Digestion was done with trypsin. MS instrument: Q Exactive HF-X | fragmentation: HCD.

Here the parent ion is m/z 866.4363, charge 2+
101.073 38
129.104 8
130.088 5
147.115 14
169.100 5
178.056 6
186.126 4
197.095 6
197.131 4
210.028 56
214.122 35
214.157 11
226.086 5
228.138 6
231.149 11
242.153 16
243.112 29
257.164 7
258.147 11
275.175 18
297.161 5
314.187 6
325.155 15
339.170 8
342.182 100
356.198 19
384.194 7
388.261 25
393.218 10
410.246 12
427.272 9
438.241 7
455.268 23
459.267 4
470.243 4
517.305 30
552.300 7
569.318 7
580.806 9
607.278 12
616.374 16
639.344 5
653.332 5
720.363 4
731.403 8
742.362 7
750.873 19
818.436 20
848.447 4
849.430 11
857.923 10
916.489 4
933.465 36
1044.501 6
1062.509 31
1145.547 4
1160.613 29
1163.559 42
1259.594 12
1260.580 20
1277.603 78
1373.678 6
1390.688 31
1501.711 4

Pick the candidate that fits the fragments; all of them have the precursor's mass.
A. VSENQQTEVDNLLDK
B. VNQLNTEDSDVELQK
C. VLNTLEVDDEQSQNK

B
Count the b and y ions that match: 1 for A, 15 for B and 1 for C.

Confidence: very high, 99%
Peak labels: y1 (147.115), y2 (275.175), y3 (388.261), y4 (517.305), y5 (616.374), y6 (731.403), y7 (818.436), y8 (933.465), y9 (1062.509), y10 (1163.559), y11 (1277.603), y12 (1390.688), b2 (214.122), b3 (342.182), b4 (455.268), b5 (569.318), y1-H2O (129.104), y1-NH3 (130.088), y2-H2O (257.164), y2-NH3 (258.147), y9-H2O (1044.501), y10-H2O (1145.547), y11-H2O (1259.594), y11-NH3 (1260.580), y13-NH3 (1501.711), y13-H2O++ (750.873), b2-NH3 (197.095), b3-NH3 (325.155), b4-NH3 (438.241), b6-NH3 (653.332), a2 (186.126), a3 (314.187), a4 (427.272), precursor-NH3++ (857.923), int QL-CO (214.157), int LN (228.138), int QL (242.153), int NQ (243.112), int NQL (356.198), int NQLN (470.243), immonium Q (101.073)